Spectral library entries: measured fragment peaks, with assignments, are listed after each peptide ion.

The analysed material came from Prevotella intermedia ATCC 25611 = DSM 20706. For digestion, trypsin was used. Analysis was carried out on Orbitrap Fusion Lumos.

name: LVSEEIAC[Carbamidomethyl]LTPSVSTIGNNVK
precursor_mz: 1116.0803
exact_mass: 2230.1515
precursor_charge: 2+
masses: [129.102,185.165,213.160,217.082,259.093,328.114,345.159,346.125,360.224,441.198,444.257,445.194,454.230,459.209,474.268,512.236,530.246,531.289,540.268,558.278,572.294,629.315,644.373,671.361,706.886,745.421,832.453,926.509,969.501,1041.604,1098.580,1112.641,1216.653,1275.708,1276.711,1329.741,1412.762,1489.769,1525.843,1560.806]
heights: [14,20,23,34,13,15,18,79,14,21,22,16,15,52,17,22,24,100,20,40,19,15,28,13,15,28,62,29,14,17,29,19,77,26,26,27,23,42,14,54]
label: ["y1-H2O","a2","b2","internal SE","internal EE","internal SEE-H2O","internal IAC[Carbamidomethyl]","internal SEE","y3",null,null,"internal VSEE",null,"internal SEEI","y4",null,null,"y5","b5-H2O","b5",null,null,"y6","b6",null,"y7","y8",null,null,null,"y11-NH3",null,"y12",null,null,"y13",null,"y14",null,"y15"]
Est. probability: 0.99

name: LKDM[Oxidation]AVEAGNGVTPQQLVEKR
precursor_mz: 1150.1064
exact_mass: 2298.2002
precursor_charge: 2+
masses: [129.102,175.118,178.241,226.118,303.213,334.107,354.176,357.212,401.176,418.204,432.254,490.232,531.322,582.365,610.357,644.406,646.357,674.351,772.464,950.670,972.004,980.547,997.577,1098.624,1109.596,1117.548,1118.106,1131.540,1137.592,1197.695,1254.712,1368.756,1425.776,1479.788,1496.815,1607.856,1608.813,1625.857,1724.923,1795.969]
heights: [20,89,49,13,43,31,13,16,12,40,15,28,22,12,24,14,16,17,20,13,12,15,100,66,32,12,79,18,14,18,47,27,96,17,88,17,14,91,45,13]
label: [null,"y1",null,"internal PQ","y2","internal DM[Oxidation]A","internal PQQ","b3",null,null,"y3",null,"y4",null,"b6-CH4SO","y5","a6","b6","y6",null,"y18^2","y8-NH3","y8","y9",null,null,"precursor-CH4SO^2",null,"b12-CH4SO","y10","y11","y12","y13","y14-NH3","y14","y15-H2O",null,"y15","y16","y17"]
Est. probability: 0.98

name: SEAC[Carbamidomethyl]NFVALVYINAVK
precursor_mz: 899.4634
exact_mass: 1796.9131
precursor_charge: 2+
masses: [133.042,147.112,178.242,189.086,217.081,232.074,246.181,268.092,270.108,275.081,284.196,285.155,286.103,288.118,299.171,305.146,317.218,346.117,357.140,422.148,431.261,447.259,454.156,462.234,486.182,493.185,544.344,545.166,561.302,692.235,707.407,709.259,745.422,806.476,919.558,990.596,1000.566,1089.663,1236.734,1350.769]
heights: [22,12,18,26,61,26,14,14,14,30,26,14,16,46,14,13,17,21,34,28,58,18,17,15,27,17,30,19,20,13,63,16,13,43,32,100,14,66,22,15]
label: ["Imm-C(cam)","y1",null,"a2","b2","internal AC[Carbamidomethyl]","y2",null,"b3-H2O","internal C[Carbamidomethyl]N","internal VAL","internal NAV",null,"b3","internal INA",null,"y3","internal AC[Carbamidomethyl]N",null,"internal C[Carbamidomethyl]NF","y4","internal ALVY",null,"internal YINA",null,"internal AC[Carbamidomethyl]NF","y5","b5-NH3",null,"b6-NH3","y6","b6",null,"y7","y8","y9",null,"y10","y11","y12"]
Est. probability: 0.99

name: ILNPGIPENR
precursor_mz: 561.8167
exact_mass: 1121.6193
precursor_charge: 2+
masses: [86.096,110.071,129.102,136.075,155.081,169.133,175.119,191.093,199.180,201.123,212.103,227.175,228.134,255.145,258.132,268.165,269.124,274.187,289.162,299.106,337.187,341.218,354.214,365.182,382.208,391.711,431.707,498.231,515.257,601.294,628.341,685.362,782.415,790.383,797.415,879.432,896.457,907.427,1009.541,1020.510]
heights: [29,4,8,10,8,4,7,5,39,4,7,32,8,4,3,6,7,4,10,11,6,12,3,3,4,21,10,6,71,13,7,18,100,4,9,4,31,4,4,8]
label: ["Imm-L/I",null,null,null,"internal PG",null,"y1",null,"a2",null,"internal NP","b2","internal LN",null,null,"internal PGI","internal NPG",null,"y2",null,null,"b3",null,null,"internal LNPG","y7^2",null,"y4-NH3","y4",null,"y5","y6","y7",null,null,"y8-NH3","y8",null,"y9",null]
Est. probability: 0.99